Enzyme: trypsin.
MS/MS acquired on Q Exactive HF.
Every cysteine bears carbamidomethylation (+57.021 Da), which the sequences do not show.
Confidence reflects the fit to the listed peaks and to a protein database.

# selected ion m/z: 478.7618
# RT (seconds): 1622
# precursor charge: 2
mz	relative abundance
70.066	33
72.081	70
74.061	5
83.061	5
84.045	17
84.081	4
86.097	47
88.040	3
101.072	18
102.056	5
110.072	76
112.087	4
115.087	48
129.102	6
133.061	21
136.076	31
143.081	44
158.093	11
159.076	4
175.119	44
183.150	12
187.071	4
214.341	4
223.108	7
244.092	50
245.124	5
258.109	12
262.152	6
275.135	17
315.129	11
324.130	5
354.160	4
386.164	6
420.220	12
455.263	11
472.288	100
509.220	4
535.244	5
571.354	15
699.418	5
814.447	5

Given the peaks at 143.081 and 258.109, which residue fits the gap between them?
The distance between the peaks is 115.028, which fits the residue mass of aspartate (D), 115.027.

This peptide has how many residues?
A total of 9 residues.

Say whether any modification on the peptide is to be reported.
The answer is no.

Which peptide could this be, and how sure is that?
AADQVPISR
Probability: 99%

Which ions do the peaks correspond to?
70.066 → Imm-P
72.081 → Imm-V
84.045 → Imm-Q-17
86.097 → Imm-L/I
88.040 → Imm-D
101.072 → Imm-Q
112.087 → Imm-R-17
115.087 → a2
143.081 → b2
158.093 → y1-17
159.076 → int AD-28
175.119 → y1
187.071 → int AD
244.092 → int DQ
245.124 → y2-17
258.109 → b3
262.152 → y2
315.129 → int ADQ
386.164 → b4
455.263 → y4-17
472.288 → y4
571.354 → y5
699.418 → y6
814.447 → y7